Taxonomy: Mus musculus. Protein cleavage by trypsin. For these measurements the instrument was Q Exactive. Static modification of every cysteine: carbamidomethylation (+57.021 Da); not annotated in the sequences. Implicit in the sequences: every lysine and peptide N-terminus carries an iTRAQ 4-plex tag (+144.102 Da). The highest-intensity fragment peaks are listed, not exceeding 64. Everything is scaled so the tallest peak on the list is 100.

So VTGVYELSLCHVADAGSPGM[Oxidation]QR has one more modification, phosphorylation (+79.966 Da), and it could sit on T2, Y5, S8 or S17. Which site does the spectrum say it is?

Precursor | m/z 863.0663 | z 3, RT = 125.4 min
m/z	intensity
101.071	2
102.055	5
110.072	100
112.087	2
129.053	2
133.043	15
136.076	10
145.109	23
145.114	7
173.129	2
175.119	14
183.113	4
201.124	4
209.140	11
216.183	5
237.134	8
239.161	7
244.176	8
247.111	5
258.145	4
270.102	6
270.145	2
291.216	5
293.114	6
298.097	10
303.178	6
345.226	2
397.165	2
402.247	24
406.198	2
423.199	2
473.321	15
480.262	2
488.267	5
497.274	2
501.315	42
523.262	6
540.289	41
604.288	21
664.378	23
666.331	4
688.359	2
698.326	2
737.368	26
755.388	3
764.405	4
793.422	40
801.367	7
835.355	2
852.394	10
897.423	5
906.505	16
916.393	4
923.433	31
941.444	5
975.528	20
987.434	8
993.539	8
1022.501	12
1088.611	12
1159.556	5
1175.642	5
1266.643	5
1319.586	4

The answer is S17, corresponding to VTGVYELSLCHVADAGS[Phospho]PGM[Oxidation]QR. The signal assigned to b8 at 993.539 and b10 at 1266.643 is compatible with S17 and not with S8. S17 fits b5 at 664.378, b6 at 793.422 and b7 at 906.505; the alternative, Y5, fails to. Compatible with b3 at 402.247, b4 at 501.315 and b6 at 793.422: S17. Not compatible: T2.

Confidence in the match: secure
Labelled peaks:
101.071 imm Q
102.055 imm E
110.072 imm H
112.087 imm R-17
133.043 imm C(cam)
136.076 imm Y
145.109 cleaved tag
173.129 LS-28 internal
175.119 y1
183.113 LS-18 internal
201.124 LS internal
209.140 HV-28 internal
216.183 a1
237.134 HV internal
244.176 b1
258.145 TGV internal
270.102 CH-28 internal
293.114 YE internal
298.097 CH internal
303.178 y2
345.226 b2
397.165 CHV internal
402.247 b3
406.198 YEL internal
423.199 HVAD internal
473.321 a4
501.315 b4
540.289 y5-64
604.288 y5
664.378 b5
793.422 b6
801.367 y8-98
906.505 b7
916.393 y9-98
975.528 b8-18
987.434 y10-98
993.539 b8
1088.611 b9-18
1266.643 b10